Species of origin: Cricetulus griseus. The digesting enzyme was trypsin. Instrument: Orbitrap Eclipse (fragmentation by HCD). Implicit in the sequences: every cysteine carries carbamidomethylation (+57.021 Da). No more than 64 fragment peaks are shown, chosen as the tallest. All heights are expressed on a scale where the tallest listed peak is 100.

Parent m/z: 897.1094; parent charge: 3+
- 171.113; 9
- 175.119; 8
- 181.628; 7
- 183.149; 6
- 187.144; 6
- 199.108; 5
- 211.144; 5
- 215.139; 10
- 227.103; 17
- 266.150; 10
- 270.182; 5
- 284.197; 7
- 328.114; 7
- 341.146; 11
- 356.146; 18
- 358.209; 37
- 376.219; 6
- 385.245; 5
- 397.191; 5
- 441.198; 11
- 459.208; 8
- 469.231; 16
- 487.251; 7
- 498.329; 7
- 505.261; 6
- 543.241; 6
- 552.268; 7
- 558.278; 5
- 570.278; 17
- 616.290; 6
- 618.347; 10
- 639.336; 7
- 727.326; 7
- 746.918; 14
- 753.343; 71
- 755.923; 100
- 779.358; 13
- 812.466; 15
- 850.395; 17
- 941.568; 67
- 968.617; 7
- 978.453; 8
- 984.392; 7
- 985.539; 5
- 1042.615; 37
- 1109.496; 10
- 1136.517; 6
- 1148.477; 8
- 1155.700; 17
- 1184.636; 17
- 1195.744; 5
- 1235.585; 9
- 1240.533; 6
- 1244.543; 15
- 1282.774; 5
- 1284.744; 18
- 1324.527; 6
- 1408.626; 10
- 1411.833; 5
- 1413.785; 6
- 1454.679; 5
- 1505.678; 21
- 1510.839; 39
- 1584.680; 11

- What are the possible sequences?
  TLLGIIDCVQAPPAMMQAYEEPGGK
Match confidence: 99%

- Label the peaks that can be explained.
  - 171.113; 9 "n/a"
- 175.119; 8 "n/a"
- 181.628; 7 "n/a"
- 183.149; 6 "n/a"
- 187.144; 6 "a2"
- 199.108; 5 "n/a"
- 211.144; 5 "n/a"
- 215.139; 10 "b2"
- 227.103; 17 "n/a"
- 266.150; 10 "int. APP"
- 270.182; 5 "n/a"
- 284.197; 7 "n/a"
- 328.114; 7 "n/a"
- 341.146; 11 "int. EPGG"
- 356.146; 18 "int. EEP"
- 358.209; 37 "y4"
- 376.219; 6 "n/a"
- 385.245; 5 "b4"
- 397.191; 5 "int. PPAM"
- 441.198; 11 "n/a"
- 459.208; 8 "n/a"
- 469.231; 16 "n/a"
- 487.251; 7 "y5"
- 498.329; 7 "b5"
- 505.261; 6 "n/a"
- 543.241; 6 "n/a"
- 552.268; 7 "n/a"
- 558.278; 5 "n/a"
- 570.278; 17 "n/a"
- 616.290; 6 "y6"
- 618.347; 10 "n/a"
- 639.336; 7 "n/a"
- 727.326; 7 "n/a"
- 746.918; 14 "n/a"
- 753.343; 71 "y14²⁺"
- 755.923; 100 "n/a"
- 779.358; 13 "y7"
- 812.466; 15 "n/a"
- 850.395; 17 "y8"
- 941.568; 67 "n/a"
- 968.617; 7 "n/a"
- 978.453; 8 "y9"
- 984.392; 7 "n/a"
- 985.539; 5 "b9"
- 1042.615; 37 "n/a"
- 1109.496; 10 "y10"
- 1136.517; 6 "n/a"
- 1148.477; 8 "n/a"
- 1155.700; 17 "n/a"
- 1184.636; 17 "b11"
- 1195.744; 5 "n/a"
- 1235.585; 9 "n/a"
- 1240.533; 6 "y11"
- 1244.543; 15 "n/a"
- 1282.774; 5 "n/a"
- 1284.744; 18 "n/a"
- 1324.527; 6 "n/a"
- 1408.626; 10 "y13"
- 1411.833; 5 "n/a"
- 1413.785; 6 "n/a"
- 1454.679; 5 "n/a"
- 1505.678; 21 "y14"
- 1510.839; 39 "n/a"
- 1584.680; 11 "n/a"
Probable co-eluting peptide: GLLPEELTPLILETQK, charge 2, m/z 897.52; its peaks: b2 171.11, b3 284.20, y3 376.22, y4 505.26, y5 618.35, b6 639.34, y8 941.57, y9 1042.62, y10 1155.70, y11 1284.74, y12 1413.79, y13 1510.84